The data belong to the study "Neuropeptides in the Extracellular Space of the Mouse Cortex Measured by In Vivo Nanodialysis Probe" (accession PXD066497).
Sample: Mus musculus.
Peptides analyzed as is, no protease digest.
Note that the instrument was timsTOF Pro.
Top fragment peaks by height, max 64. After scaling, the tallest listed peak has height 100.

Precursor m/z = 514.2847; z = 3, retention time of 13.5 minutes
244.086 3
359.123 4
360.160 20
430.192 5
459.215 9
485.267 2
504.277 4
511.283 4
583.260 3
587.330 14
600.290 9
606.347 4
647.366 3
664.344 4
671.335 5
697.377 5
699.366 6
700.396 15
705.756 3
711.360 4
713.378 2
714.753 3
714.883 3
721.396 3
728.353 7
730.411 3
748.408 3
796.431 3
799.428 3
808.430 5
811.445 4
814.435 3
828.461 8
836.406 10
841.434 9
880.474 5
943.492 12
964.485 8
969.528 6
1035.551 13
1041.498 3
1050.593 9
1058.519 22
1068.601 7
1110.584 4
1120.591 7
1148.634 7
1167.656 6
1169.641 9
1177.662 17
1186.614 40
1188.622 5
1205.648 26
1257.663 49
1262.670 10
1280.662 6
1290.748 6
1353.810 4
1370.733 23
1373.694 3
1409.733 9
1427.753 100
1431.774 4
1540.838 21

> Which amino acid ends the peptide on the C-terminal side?
Phenylalanine [F].

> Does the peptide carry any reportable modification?
Nope.

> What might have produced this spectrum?
IGLAKDDQLKVHGF
Estimated confidence: confident, 99%

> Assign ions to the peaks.
360.16 = y3 +HGF | 587.33 = y5 +KV | 828.46 = y7 +QL | 943.49 = y8 +D | 1058.52 = y9 +D | 1186.61 = y10 +K | 1370.73 = y12 +LA | 1427.75 = y13 +G | 713.38 = b7 | 841.43 = b8 +Q | 811.45 = y7-NH3 | 1041.50 = y9-NH3 | 1409.73 = y13-H2O | 1540.84 = p | 430.19 = internal-AKDD | 485.27 = internal-DQLK

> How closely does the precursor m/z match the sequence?
Computed m/z 514.2876, giving -5.6 ppm error.